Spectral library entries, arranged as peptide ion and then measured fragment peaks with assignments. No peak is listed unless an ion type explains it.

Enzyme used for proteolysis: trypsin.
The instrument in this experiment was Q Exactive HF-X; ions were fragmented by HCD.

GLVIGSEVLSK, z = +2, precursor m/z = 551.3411
    129.10  0.106 "y1-H2O"
    130.09  0.064 "y1-NH3"
    143.12  0.469 "a2"
    147.11  0.109 "y1"
    171.11  0.685 "b2"
    234.15  0.151 "y2"
    270.18  0.731 "b3"
    347.23  0.161 "y3"
    373.18  0.103 "internal GSEV"
    446.30  0.084 "y4"
    575.34  0.198 "y5"
    719.40  1.000 "y7"
    832.49  0.684 "y8"
    931.55  0.129 "y9"
ID confidence: strong

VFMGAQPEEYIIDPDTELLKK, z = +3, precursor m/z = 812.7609
    101.07  0.118 "imm Q"
    104.05  0.091 "imm M"
    120.08  0.688 "imm F"
    129.07  0.051 "internal GA"
    129.10  0.112 "y1-H2O"
    136.08  0.220 "imm Y"
    147.11  0.070 "y1"
    189.07  0.070 "internal MG"
    200.11  0.058 "internal AQ"
    219.15  1.000 "a2"
    227.11  0.098 "internal PE"
    247.15  0.732 "b2"
    257.13  0.095 "internal GAQ"
    260.11  0.118 "internal MGA"
    275.21  0.080 "y2"
    356.15  0.182 "internal PEE"
    388.17  0.168 "internal MGAQ"
    388.30  0.049 "y3"
    472.28  0.203 "y8++"
    519.21  0.152 "internal PEEY"
    529.80  0.053 "y9++"
    632.30  0.134 "internal PEEYI"
    634.31  0.105 "b6"
    860.41  0.116 "b8"
    901.99  0.239 "y15++"
    902.49  0.368 "y15++ isotope"
    943.56  0.583 "y8"
    957.01  0.052 "y16-H2O++"
    957.51  0.104 "y16-NH3++"
    989.45  0.069 "b9"
    1030.05  0.057 "y18++"
    1030.55  0.106 "y18++ isotope"
    1058.59  0.309 "y9"
    1095.57  0.067 "y19++"
    1152.52  0.050 "b10"
    1171.67  0.247 "y10"
    1284.76  0.098 "y11"
    1447.82  0.059 "y12"
    1448.82  0.071 "y12 isotope"
    1802.98  0.066 "y15"
    1803.97  0.099 "y15 isotope"
ID confidence: very strong

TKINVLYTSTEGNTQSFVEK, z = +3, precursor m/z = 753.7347
    101.07  0.188 "imm Q"
    102.06  0.266 "imm E"
    120.08  0.322 "imm F"
    129.10  0.826 "y1-H2O"
    130.09  0.269 "y1-NH3"
    136.08  0.783 "imm Y"
    147.11  0.500 "y1"
    230.15  0.350 "b2"
    258.15  0.274 "y2-H2O"
    276.16  0.405 "y2"
    327.21  0.555 "internal INV"
    343.24  0.170 "b3"
    375.23  0.374 "y3"
    522.30  0.307 "y4"
    556.35  0.394 "b5"
    609.33  0.613 "y5"
    669.44  0.678 "b6"
    737.39  0.324 "y6"
    832.50  0.440 "b7"
    838.44  0.418 "y7"
    933.55  0.224 "b8"
    952.48  0.291 "y8"
    991.50  0.156 "y9-H2O"
    992.48  0.345 "y9-NH3"
    1009.51  1.000 "y9"
    1138.55  0.379 "y10"
    1239.60  0.192 "y11"
ID confidence: very strong

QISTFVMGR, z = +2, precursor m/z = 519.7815
    101.07  0.084 "a1"
    120.08  0.317 "imm F"
    173.13  0.047 "internal IS-CO"
    175.12  0.132 "y1"
    201.13  0.105 "internal IS"
    214.16  0.492 "a2"
    224.14  0.191 "b2-H2O"
    225.13  0.055 "b2-NH3"
    232.14  0.122 "y2"
    242.15  0.087 "b2"
    311.18  0.052 "b3-H2O"
    312.16  0.048 "b3-NH3"
    346.16  0.044 "y3-NH3"
    363.18  0.313 "y3"
    462.26  0.381 "y4"
    510.77  0.441 "precursor-H2O++"
    609.33  0.380 "y5"
    710.37  0.198 "y6"
    797.41  1.000 "y7"
    910.49  0.053 "y8"
ID confidence: very strong